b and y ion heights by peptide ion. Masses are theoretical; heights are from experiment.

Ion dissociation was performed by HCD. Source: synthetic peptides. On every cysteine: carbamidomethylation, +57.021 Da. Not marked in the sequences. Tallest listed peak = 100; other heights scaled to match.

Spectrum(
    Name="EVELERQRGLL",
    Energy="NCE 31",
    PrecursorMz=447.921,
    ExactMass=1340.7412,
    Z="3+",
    mass=[132.102, 371.738, 436.259, 492.801, 557.322, 586.367, 606.857],
    intensity=[7, 8, 26, 47, 100, 2, 8],
    label=["y1", "y6²⁺", "y7²⁺", "y8²⁺", "y9²⁺", "y5", "y10²⁺"]
)

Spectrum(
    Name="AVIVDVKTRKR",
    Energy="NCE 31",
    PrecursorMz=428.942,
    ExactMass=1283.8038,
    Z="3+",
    mass=[171.113, 175.119, 284.197, 394.267, 451.780, 501.314, 557.856, 607.391],
    intensity=[12, 11, 2, 16, 21, 54, 100, 4],
    label=["b2", "y1", "b3", "y6²⁺", "y7²⁺", "y8²⁺", "y9²⁺", "y10²⁺"]
)

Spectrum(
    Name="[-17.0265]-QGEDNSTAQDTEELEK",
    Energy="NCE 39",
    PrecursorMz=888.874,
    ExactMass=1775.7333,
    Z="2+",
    mass=[147.113, 169.061, 276.155, 298.103, 389.239, 413.130, 518.282, 527.173, 614.205, 647.325, 748.372, 863.399, 991.458, 1062.495, 1163.543, 1250.575],
    intensity=[75, 40, 67, 100, 75, 76, 65, 49, 37, 33, 51, 51, 19, 38, 17, 9],
    label=["y1", "b2", "y2", "b3", "y3", "b4", "y4", "b5", "b6", "y5", "y6", "y7", "y8", "y9", "y10", "y11"]
)

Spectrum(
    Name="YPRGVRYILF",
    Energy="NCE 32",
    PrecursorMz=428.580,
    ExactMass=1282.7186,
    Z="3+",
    mass=[166.086, 279.170, 365.211, 417.224, 446.743, 503.285, 512.309, 559.827, 560.835, 573.314, 729.415, 892.479, 1005.563],
    intensity=[75, 4, 100, 3, 80, 89, 1, 28, 27, 2, 1, 2, 5],
    label=["y1", "y2", "b6²⁺", "b3", "b7²⁺", "b8²⁺", "y8²⁺", "b9²⁺", "y9²⁺", "b5", "b6", "b7", "b8"]
)

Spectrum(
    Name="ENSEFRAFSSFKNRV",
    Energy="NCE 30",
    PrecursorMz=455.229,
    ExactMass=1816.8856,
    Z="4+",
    mass=[118.086, 258.666, 274.187, 332.200, 375.716, 388.230, 404.560, 419.233, 453.582, 492.767, 496.597, 516.325, 525.607, 528.285, 563.622, 567.609, 663.394, 679.870, 744.391, 750.426, 787.907, 837.458],
    intensity=[6, 5, 3, 13, 10, 32, 25, 17, 100, 9, 25, 33, 75, 17, 7, 5, 13, 9, 5, 9, 5, 7],
    label=["y1", "y4²⁺", "y2", "y5²⁺", "y6²⁺", "y3", "y10³⁺", "y7²⁺", "y11³⁺", "y8²⁺", "y12³⁺", "y4", "y13³⁺", "y9²⁺", "y14³⁺", "b14³⁺", "y5", "y11²⁺", "y12²⁺", "y6", "y13²⁺", "y7"]
)

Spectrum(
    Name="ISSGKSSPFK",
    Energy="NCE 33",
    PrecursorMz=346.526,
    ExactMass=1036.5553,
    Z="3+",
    mass=[147.113, 201.123, 294.181, 347.200, 375.711, 391.234, 419.227, 462.743, 478.266, 565.298, 693.393, 750.414, 837.446],
    intensity=[100, 11, 36, 14, 14, 84, 36, 14, 29, 76, 12, 48, 13],
    label=["y1", "b2", "y2", "y6²⁺", "y7²⁺", "y3", "y8²⁺", "y9²⁺", "y4", "y5", "y6", "y7", "y8"]
)

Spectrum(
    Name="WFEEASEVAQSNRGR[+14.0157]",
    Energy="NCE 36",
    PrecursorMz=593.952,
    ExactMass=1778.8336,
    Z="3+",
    mass=[189.135, 246.156, 334.155, 366.199, 401.718, 451.252, 515.773, 559.289, 594.808, 659.329, 723.850, 731.391, 797.384, 802.428],
    intensity=[12, 2, 7, 2, 7, 17, 6, 27, 42, 49, 100, 1, 62, 5],
    label=["y1", "y2", "b2", "y6²⁺", "y7²⁺", "y8²⁺", "y9²⁺", "y10²⁺", "y11²⁺", "y12²⁺", "y13²⁺", "y6", "y14²⁺", "y7"]
)